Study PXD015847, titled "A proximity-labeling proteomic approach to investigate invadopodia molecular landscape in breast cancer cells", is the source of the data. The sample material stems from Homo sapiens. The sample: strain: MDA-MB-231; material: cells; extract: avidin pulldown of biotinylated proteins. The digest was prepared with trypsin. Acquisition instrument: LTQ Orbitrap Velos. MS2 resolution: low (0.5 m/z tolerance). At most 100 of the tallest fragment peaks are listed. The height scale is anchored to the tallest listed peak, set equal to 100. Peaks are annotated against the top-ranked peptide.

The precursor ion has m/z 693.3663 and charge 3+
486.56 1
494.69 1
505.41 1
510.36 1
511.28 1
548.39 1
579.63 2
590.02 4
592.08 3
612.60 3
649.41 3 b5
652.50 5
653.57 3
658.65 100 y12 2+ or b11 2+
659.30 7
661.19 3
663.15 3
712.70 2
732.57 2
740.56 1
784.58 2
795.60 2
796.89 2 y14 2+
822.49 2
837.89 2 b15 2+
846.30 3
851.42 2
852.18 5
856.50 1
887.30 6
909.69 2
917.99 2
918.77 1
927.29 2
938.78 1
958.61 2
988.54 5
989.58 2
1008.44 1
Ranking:
- EVTRYLRLGDIDAATEQK (confidence 90%)
Modifications: none
Calculated mass: 2077.0804 Da
Error: -1.6 ppm
Matched intensity: 56%
Backbone bonds with an ion: 3 of 17
Protein: Oxysterol-binding protein-related protein 10 (OSBPL10, Q9BXB5)
Protein's organism: Homo sapiens
Residues the ladder does not order: E1-R4, L6-T15, E16-K18